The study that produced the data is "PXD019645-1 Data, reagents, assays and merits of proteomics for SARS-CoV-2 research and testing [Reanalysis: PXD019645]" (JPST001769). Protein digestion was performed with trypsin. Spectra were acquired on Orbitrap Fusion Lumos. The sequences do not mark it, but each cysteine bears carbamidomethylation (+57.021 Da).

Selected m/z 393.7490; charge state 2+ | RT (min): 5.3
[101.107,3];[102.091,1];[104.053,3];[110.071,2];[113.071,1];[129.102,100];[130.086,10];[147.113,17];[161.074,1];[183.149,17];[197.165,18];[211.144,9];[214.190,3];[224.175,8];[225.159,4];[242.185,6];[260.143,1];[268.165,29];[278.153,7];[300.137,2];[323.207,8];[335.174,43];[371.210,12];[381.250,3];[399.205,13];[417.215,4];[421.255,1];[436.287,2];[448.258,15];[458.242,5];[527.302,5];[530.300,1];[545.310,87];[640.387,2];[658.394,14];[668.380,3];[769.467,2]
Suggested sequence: KLPIGMK
Assignment confidence: 99%
Close rivals: n/a
Mods: none
Theoretical neutral mass: 785.4833 Da
Share of listed intensity explained: 85%
Measured neutral mass: 785.483 Da
Fragment matches:
[101.107,3] a1+;[102.091,1] ?;[104.053,3] immonium M;[110.071,2] ?;[113.071,1] ?;[129.102,100] y1-H2O+;[130.086,10] y1-NH3+;[147.113,17] y1+;[161.074,1] ?;[183.149,17] int(LP-CO);[197.165,18] ?;[211.144,9] int(LP);[214.190,3] a2+;[224.175,8] b2-H2O+;[225.159,4] b2-NH3+;[242.185,6] b2+;[260.143,1] y2-H2O+;[268.165,29] int(PIG);[278.153,7] y2+;[300.137,2] ?;[323.207,8] ?;[335.174,43] y3+;[371.210,12] ?;[381.250,3] int(LPIG);[399.205,13] int(PIGM);[417.215,4] ?;[421.255,1] ?;[436.287,2] ?;[448.258,15] y4+;[458.242,5] ?;[527.302,5] ?;[530.300,1] ?;[545.310,87] y5+;[640.387,2] b6+;[658.394,14] y6+;[668.380,3] ?;[769.467,2] ?